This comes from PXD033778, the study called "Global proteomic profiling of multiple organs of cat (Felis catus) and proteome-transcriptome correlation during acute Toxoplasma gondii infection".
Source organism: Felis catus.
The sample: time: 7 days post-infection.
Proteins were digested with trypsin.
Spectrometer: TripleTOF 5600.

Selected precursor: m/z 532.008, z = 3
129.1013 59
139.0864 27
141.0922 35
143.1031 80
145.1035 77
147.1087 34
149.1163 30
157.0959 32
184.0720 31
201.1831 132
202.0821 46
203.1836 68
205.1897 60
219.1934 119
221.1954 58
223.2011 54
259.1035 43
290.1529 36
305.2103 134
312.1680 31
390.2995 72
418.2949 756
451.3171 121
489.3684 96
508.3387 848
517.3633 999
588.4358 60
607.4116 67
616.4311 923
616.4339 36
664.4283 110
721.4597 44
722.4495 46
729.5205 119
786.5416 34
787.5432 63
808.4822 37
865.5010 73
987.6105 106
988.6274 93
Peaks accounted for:
451.3171: y1+
508.3387: y2+
607.4116: y3+
664.4283: y4+
721.4597: y5+
808.4822: y6+
865.5010: y7+
418.2949: b1+
517.3633: b2+
616.4339: b3+
729.5205: b4+
786.5416: b5+
987.6105: b8+
390.2995: a1+
489.3684: a2+
588.4358: a3+
129.1013: internal-GV-CO
157.0959: internal-GV
184.0720: internal-GSG-H2O
202.0821: internal-GSG
259.1035: internal-GSGG
305.2103: whole tag
ID: [+304.2054]-LVVLGSGGVGK[+304.2054] - 99%
Elemental formula: C58[13C]14H128N18[15N]2O19
Matched intensity: 67%
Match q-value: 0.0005
Stretches of unproven order: none